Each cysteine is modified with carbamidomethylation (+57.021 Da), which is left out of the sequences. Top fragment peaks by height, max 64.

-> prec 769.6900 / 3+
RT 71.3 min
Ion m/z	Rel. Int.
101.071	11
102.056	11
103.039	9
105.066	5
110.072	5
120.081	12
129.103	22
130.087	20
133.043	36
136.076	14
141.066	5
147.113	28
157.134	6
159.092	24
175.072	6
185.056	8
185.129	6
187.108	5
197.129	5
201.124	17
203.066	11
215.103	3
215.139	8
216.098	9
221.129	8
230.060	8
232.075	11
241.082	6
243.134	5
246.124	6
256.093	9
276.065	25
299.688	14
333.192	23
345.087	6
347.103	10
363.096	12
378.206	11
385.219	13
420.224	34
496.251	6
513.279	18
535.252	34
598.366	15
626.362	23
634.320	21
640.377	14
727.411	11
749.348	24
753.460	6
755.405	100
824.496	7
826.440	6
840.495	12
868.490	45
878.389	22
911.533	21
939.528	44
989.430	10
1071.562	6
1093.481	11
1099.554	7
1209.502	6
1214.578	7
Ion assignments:
147.113: y1 +K
333.192: y2 +W
420.224: y3 +S
535.252: y4 +D
634.320: y5 +V
749.348: y6 +D
878.389: y7 +E
1093.481: y9 +SQ
385.219: b3 +DLR
513.279: b4 +Q
626.362: b5 +I
755.405: b6 +E
378.206: b6++
868.490: b7 +L
939.528: b8 +A
1099.554: b9 +C
1214.578: b10 +D
129.103: y1-H2O
130.087: y1-NH3
989.430: y8-NH3
496.251: b4-NH3
201.124: a2
598.366: a5
727.411: a6
840.495: a7
911.533: a8
1071.562: a9
157.134: internal LA-CO
175.072: internal DS-CO
185.056: internal DS-H2O
185.129: internal LA
187.108: internal DV-CO
203.066: internal DS
215.103: internal DV
215.139: internal IE-CO
216.098: internal SQ
232.075: internal AC
243.134: internal IE
276.065: internal CD
345.087: internal CDS-H2O
347.103: internal ACD
363.096: internal CDS
101.071: Imm-Q
102.056: Imm-E
133.043: Imm-C(cam)
159.092: Imm-W
Match: DLRQIELACDSQEDVDSWK 0.99
Formula: C96H151N27O37S
Calculated monoisotopic mass: 2306.0485 Da
Mass error: -0.1 ppm
Taxon: Mus musculus
Stretches of unproven order: D1-R3, S11-Q12

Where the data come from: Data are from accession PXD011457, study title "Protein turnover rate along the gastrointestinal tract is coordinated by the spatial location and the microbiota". The sample analysed here came from Mus musculus. The peptides come from proteins digested with trypsin. Acquired with HCD fragmentation.